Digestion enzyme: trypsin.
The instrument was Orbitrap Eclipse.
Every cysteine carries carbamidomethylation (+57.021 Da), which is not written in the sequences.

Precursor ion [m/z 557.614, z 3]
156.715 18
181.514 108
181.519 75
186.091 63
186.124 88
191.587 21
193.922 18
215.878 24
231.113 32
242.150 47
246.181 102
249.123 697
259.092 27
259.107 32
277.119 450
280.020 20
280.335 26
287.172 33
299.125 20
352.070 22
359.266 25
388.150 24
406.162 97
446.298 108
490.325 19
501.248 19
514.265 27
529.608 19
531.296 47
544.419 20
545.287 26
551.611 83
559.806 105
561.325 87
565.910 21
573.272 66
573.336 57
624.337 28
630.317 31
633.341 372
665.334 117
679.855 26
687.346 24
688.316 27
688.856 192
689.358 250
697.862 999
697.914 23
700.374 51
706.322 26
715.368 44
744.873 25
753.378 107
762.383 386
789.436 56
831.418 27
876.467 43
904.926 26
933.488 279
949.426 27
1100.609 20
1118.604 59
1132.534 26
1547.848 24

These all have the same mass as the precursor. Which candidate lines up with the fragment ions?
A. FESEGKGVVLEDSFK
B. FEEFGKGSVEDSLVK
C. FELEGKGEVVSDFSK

Answer: B

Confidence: 99%
Fragment assignments: int GK 186.124, y2 246.181, a2 249.123, int EE 259.092, b2-H2O 259.107, b2 277.119, y3 359.266, b3-H2O 388.150, b3 406.162, y4 446.298, y10 2+ 531.296, precursor-H2O 3+ 551.611, y11 2+ 559.806, y5 561.325, y12-H2O 2+ 624.337, y12 2+ 633.341, y13-H2O 2+ 688.856, y13-H2O 2+ M+1 689.358, y13 2+ 697.862, y14-H2O 2+ 753.378, y14 2+ 762.383, y7 789.436, y8 876.467, y9 933.488, y11 1118.604